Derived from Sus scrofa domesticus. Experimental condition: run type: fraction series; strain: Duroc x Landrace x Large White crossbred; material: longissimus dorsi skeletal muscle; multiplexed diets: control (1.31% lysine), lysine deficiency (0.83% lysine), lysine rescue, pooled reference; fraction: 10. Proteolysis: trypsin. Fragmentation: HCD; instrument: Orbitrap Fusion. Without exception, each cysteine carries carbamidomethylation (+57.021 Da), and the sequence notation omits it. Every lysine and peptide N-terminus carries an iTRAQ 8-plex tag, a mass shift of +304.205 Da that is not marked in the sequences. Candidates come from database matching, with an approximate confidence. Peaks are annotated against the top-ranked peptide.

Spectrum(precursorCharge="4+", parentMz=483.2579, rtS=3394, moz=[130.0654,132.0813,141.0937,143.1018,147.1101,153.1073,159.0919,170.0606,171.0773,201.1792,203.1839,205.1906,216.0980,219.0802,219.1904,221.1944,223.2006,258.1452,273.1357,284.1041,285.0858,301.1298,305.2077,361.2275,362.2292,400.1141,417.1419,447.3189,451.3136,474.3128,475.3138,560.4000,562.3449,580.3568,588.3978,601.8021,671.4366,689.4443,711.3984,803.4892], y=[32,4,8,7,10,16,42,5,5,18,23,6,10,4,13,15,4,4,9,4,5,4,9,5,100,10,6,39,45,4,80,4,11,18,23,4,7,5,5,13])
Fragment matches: 451.3136: y1 +K | 580.3568: y2 +E | 711.3984: y3 +M | 362.2292: b1 +G | 475.3138: b2 +I | 588.3978: b3 +I | 689.4443: b4 +T | 803.4892: b5 +N | 562.3449: y2-H2O | 671.4366: b4-H2O | 447.3189: a2 | 560.4000: a3 | 216.0980: int. TN | 301.1298: int. NW | 159.0919: immonium W | 305.2077: whole tag
Match: GIITNWDDMEK 99%
Mods: only the fixed ones; Formula: C71[13C]14H136N20[15N]2O26S; Monoisotopic mass: 1929.0127 Da; Error: -5.3 ppm; Explained intensity: 65%; Termini: one end was not made by the enzyme